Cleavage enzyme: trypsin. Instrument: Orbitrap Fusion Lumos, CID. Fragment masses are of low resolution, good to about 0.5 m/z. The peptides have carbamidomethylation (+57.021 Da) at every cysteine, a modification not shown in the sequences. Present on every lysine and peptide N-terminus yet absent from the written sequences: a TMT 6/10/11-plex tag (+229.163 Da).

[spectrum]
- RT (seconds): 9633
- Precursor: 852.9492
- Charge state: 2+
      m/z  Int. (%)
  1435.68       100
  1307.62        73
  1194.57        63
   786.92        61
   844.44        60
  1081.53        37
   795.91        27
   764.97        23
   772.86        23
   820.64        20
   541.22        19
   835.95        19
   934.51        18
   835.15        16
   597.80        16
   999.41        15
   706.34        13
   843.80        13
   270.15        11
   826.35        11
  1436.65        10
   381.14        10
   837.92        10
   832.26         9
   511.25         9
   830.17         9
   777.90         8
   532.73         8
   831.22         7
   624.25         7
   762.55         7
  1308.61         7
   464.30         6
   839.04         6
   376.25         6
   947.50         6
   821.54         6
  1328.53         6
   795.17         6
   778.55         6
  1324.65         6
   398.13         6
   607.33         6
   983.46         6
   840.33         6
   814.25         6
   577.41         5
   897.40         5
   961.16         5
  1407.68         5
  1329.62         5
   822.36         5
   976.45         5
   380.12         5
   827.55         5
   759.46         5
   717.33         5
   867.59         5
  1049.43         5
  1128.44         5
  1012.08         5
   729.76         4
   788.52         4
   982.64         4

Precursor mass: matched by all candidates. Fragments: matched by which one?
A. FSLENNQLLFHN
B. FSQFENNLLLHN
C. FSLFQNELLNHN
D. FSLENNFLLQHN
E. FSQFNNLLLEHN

D, that is, FSLENNFLLQHN. b and y ions that find a matching peak: 11 for A, 7 for B, 7 for C, 17 for D and 5 for E.

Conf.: very strong
Peak identities: 270.15 (y2), 398.13 (y3), 511.25 (y4), 624.25 (y5), 999.41 (y8), 1128.44 (y9), 1328.53 (y11), 464.30 (b2), 577.41 (b3), 706.34 (b4), 820.64 (b5), 934.51 (b6), 1081.53 (b7), 1194.57 (b8), 1307.62 (b9), 1435.68 (b10), 786.92 (b11(2+)), 380.12 (y3-H2O), 381.14 (y3-NH3), 607.33 (y5-NH3), 1407.68 (a10), 843.80 (prec-H2O(2+)), 821.54 (b5+i), 1308.61 (b9+i), 1329.62 (y11+i), 1436.65 (b10+i)